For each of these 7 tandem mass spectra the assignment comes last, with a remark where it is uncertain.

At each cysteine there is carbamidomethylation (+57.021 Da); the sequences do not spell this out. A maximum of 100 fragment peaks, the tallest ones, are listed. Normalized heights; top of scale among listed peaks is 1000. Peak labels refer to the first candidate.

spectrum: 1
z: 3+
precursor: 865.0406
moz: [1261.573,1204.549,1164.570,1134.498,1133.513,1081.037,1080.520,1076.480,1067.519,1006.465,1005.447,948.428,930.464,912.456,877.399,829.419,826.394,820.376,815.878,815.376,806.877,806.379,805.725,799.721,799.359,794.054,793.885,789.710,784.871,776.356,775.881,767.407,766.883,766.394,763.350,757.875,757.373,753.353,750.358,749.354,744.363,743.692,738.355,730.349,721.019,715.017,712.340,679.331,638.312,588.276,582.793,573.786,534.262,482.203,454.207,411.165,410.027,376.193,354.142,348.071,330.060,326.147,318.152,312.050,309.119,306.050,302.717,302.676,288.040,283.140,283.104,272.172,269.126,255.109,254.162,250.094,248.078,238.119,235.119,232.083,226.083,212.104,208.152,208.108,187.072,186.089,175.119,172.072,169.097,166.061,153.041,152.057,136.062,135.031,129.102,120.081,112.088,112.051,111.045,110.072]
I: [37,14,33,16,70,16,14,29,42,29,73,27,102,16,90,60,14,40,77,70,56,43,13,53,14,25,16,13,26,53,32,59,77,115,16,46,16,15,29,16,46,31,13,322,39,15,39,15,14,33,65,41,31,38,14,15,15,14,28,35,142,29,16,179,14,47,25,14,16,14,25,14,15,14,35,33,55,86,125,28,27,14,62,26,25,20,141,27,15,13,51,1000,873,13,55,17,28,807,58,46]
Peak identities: immonium H 110.072, immonium R-NH3 112.088, b2 169.097, y1 175.119, y5++ 238.119, y11++ 534.262, y12-H2O++ 573.786, y12++ 582.793, y13-H2O++ 638.312, y8-H2O 712.340, y8 730.349, y15-H2O++ 766.883, y15++ 775.881, y9 829.419, y10-H2O 912.456, y10 930.464, y11 1067.519, y21-H3PO4++ 1080.520, y12 1164.570
Sequence: APS[Phospho]PS[Phospho]RTEGEKEPHTVPSAGGGER
Posterior probability: 0.45
Other possibilities: APS[Phospho]PSRT[Phospho]EGEKEPHTVPSAGGGER (prob. 0.40)
These differ only in where the modification sits.

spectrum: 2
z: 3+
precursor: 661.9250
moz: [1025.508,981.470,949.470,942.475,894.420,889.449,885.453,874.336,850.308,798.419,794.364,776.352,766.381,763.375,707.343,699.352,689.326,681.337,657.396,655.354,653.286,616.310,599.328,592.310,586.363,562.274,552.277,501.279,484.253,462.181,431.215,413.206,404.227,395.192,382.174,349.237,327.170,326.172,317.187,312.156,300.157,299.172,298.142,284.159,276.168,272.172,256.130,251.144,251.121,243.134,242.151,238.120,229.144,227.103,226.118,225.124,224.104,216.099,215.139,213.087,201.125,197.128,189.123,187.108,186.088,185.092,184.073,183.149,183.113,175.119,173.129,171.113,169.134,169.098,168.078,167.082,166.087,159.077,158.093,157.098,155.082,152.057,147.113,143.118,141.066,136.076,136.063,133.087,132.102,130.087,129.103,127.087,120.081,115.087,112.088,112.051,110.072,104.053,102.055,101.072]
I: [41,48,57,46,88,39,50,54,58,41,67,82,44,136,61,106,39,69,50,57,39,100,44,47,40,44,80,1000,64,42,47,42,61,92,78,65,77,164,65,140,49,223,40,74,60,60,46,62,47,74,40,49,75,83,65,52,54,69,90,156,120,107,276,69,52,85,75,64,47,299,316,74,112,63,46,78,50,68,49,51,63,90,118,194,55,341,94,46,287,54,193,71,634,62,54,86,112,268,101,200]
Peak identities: immonium M 104.053, immonium R-NH3 112.088, immonium F 120.081, y1-NH3 158.093, y1 175.119, internal PSA-H2O 238.120, y5++ 251.144, internal PSA 256.130, internal PSAA 327.170, y4 404.227, b4-H3PO4 462.181, y5-NH3 484.253, y5 501.279, y6 616.310, y13-H2O++ 653.286, y7 763.375, b8-H3PO4 850.308, y8 894.420
Sequence: MS[Phospho]FNTGDDAAMFDPSAAR
Posterior probability: 0.85
Other possibilities: MSFNT[Phospho]GDDAAMFDPSAAR (prob. 0.10)
These differ only in where the modification sits.

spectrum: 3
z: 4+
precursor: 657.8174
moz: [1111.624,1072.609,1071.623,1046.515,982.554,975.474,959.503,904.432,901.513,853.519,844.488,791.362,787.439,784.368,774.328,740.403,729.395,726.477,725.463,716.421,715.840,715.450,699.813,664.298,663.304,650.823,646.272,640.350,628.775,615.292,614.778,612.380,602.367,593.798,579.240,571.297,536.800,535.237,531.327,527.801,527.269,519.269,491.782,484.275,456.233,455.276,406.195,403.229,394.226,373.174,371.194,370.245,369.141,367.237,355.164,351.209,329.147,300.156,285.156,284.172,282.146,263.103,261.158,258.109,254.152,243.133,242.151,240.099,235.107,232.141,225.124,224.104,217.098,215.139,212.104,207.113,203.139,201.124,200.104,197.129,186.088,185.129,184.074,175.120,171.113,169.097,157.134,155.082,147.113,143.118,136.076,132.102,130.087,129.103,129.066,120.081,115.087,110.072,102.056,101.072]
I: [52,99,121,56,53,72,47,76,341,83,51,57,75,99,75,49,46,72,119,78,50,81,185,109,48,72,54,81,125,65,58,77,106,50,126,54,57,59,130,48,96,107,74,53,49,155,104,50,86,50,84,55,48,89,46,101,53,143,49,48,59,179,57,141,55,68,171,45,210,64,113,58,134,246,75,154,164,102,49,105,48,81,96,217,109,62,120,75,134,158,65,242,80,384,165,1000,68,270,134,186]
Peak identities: immonium Q 101.072, immonium E 102.056, y1-H2O 129.103, y1-NH3 130.087, y1 147.113, y4 406.195, b4-CH4SO 455.276, b4 519.269, y5 535.237, b10++ 579.240, b11++ 628.775, y6-NH3 646.272, b13-H3PO4++ 650.823, y6 663.304, b12++ 664.298, b13++ 699.813, y7-NH3 774.328, y7 791.362, y8 904.432, y9 975.474, y10 1046.515
Sequence: RKSM[Oxidation]TNT[Phospho]GANVAALAAALQQESGDK
Posterior probability: 0.40
Other possibilities: RKSM[Oxidation]T[Phospho]NTGANVAALAAALQQESGDK (prob. 0.35); RKS[Phospho]M[Oxidation]TNTGANVAALAAALQQESGDK (prob. 0.15)
These differ only in where the modification sits.

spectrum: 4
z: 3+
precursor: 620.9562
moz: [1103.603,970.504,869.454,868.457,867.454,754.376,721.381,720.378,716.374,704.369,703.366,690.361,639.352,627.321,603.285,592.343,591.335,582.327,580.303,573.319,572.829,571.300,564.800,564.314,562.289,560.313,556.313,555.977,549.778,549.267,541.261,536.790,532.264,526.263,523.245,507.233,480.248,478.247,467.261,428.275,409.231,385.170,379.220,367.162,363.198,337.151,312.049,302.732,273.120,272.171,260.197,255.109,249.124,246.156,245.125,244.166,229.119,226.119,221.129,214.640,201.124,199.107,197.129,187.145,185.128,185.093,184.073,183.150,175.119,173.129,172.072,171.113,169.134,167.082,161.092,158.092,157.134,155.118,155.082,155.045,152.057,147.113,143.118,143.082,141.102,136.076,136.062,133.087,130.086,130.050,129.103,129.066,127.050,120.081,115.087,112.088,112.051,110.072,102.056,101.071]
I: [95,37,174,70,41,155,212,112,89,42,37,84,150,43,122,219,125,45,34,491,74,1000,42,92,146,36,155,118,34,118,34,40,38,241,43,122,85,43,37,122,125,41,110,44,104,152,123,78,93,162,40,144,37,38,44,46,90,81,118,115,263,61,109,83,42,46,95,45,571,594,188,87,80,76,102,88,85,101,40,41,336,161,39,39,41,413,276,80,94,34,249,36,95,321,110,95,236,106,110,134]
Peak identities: a1 101.071, immonium E 102.056, immonium R-NH3 112.088, immonium Y 136.076, y1-NH3 158.092, y1 175.119, b2 226.119, y2-NH3 245.125, b3-NH3 337.151, y3 363.198, b4 467.261, y4 526.263, y5 639.352, y6 754.376, y7 867.454, y7 13C 868.457
Sequence: QPQLS[Phospho]ETEIDIYTSR via the M+1 peak
Posterior probability: 0.90

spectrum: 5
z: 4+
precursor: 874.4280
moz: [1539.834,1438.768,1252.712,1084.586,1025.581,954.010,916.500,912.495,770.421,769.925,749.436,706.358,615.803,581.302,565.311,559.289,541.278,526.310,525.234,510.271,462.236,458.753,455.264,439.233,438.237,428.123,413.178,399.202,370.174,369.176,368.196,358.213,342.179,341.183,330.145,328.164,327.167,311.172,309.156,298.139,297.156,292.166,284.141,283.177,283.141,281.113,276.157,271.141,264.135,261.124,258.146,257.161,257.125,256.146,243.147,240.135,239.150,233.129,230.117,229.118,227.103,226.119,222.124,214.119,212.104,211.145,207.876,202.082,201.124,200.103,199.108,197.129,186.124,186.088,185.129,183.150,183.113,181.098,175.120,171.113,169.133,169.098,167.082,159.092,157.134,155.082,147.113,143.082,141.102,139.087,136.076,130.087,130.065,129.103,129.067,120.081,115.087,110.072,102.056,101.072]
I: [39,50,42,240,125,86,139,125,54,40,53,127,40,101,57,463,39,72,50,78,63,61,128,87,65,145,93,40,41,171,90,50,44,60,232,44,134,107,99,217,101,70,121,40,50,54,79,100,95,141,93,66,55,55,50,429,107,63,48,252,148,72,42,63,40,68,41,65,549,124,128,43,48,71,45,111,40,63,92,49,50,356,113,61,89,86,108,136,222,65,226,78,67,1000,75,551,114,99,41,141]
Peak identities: immonium Q 101.072, immonium E 102.056, immonium F 120.081, y1-H2O 129.103, y1-NH3 130.087, immonium Y 136.076, y1 147.113, immonium W 159.092, a2 233.129, internal AAP 240.135, y2-H2O 258.146, b2 261.124, y4-H2O++ 271.141, y2 276.157, internal PEA 298.139, internal PTQ-H2O 309.156, internal PTQ 327.167, b3-H3PO4 330.145, internal PKD 341.183, internal PIF 358.213, internal PEAA 369.176, b3 428.123, internal PPKD 438.237, internal PTQK 455.264, y7++ 458.753, y3 462.236, y4-H2O 541.278, y4 559.289, y5 706.358, y13++ 769.925, y13++ 13C 770.421, y7 916.500, y17++ 954.010, y9 1084.586
Sequence: YPS[Phospho]PPKDM[Oxidation]WYKVPEAAPTQKPAPIFPWEK
Posterior probability: 0.85

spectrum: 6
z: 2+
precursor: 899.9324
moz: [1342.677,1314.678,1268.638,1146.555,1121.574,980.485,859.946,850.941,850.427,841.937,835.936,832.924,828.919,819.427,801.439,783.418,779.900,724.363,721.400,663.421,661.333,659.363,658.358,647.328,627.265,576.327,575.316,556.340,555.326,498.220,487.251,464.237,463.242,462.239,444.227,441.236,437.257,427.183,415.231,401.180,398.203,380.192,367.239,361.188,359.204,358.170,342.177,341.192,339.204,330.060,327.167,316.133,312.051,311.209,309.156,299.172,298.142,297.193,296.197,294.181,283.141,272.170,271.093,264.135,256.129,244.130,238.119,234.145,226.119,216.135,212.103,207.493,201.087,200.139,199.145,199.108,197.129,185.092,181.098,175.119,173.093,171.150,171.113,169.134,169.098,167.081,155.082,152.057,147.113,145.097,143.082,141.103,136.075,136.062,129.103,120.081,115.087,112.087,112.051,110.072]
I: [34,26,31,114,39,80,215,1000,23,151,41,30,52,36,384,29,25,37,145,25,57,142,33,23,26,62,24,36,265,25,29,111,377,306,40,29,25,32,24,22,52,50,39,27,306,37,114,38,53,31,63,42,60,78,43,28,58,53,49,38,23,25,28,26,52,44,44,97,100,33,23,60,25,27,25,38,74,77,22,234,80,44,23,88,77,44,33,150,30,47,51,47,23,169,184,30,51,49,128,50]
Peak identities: immonium R-NH3 112.087, a2 115.087, immonium F 120.081, b2 143.082, y1 175.119, a3 216.135, b3-H2O 226.119, b3 244.130, internal PVP 294.181, b4-H2O 327.167, y3-H2O 341.192, y3-NH3 342.177, y3 359.204, b5-H2O 398.203, y5 555.326, y7-H3PO4 721.400, y15-H3PO4++ 779.900, precursor-H3PO4++ 850.941, b10 980.485, b12-H3PO4 1146.555, b14-H3PO4 1342.677
Sequence: AATTAFSSSRPS[Phospho]PVPSR
Posterior probability: 0.90

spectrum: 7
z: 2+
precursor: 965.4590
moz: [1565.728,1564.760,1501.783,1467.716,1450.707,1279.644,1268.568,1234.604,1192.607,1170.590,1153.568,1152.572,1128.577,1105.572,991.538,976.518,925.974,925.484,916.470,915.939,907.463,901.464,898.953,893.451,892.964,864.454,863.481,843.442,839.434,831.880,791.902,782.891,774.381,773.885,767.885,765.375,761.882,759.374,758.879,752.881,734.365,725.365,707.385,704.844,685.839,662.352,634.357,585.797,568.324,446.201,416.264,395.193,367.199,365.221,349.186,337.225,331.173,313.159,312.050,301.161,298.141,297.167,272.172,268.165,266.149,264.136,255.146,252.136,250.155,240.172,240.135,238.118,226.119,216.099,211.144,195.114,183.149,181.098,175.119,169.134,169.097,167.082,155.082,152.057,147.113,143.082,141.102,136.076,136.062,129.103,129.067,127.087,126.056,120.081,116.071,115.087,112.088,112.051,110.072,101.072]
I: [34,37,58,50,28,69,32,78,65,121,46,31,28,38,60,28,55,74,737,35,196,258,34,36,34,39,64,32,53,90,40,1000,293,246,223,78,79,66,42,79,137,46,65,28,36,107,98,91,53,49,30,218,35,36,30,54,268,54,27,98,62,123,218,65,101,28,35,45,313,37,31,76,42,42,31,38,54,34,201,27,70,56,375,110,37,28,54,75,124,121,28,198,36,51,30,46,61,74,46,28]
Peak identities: immonium Q 101.072, immonium R-NH3 112.088, a2 127.087, internal PA-CO 141.102, b2 155.082, internal PA 169.097, y1 175.119, internal PL-CO 183.149, internal PP 195.114, internal PL 211.144, a3 240.172, b3-H2O 250.155, internal PPA 266.149, b3 268.165, internal PAE 298.141, y3-H3PO4 331.173, a4 337.225, b4 365.221, internal PPAE 395.193, y4-H3PO4 446.201, y10-H3PO4++ 585.797, a7 634.357, b7 662.352, y12-H3PO4++ 685.839, y13-H3PO4++ 734.365, y14-H3PO4++ 782.891, y14++ 831.880, y15-H3PO4++ 839.434, y7-H3PO4 843.442, precursor-H3PO4++ 916.470, y10-H3PO4 1170.590, y10 1268.568, y13-H3PO4 1467.716, b14 1501.783, y14-H3PO4 1564.760
Sequence: GPLPPAEPTEQIRDSS[Phospho]R
Posterior probability: 0.55
Other possibilities: GPLPPAEPTEQIRDS[Phospho]SR (prob. 0.40)
These differ only in where the modification sits.

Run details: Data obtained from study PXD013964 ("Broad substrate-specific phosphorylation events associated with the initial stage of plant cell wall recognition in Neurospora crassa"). Sample species: Neurospora crassa. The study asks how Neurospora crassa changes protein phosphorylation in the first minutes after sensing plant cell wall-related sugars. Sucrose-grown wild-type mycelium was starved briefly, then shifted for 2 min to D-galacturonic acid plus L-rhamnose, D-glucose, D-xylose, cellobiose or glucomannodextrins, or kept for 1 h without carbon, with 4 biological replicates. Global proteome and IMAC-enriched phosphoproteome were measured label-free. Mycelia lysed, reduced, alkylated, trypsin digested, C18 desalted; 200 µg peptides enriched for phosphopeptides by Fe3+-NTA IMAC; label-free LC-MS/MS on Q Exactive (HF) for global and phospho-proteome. Peptides were produced with trypsin as the protease.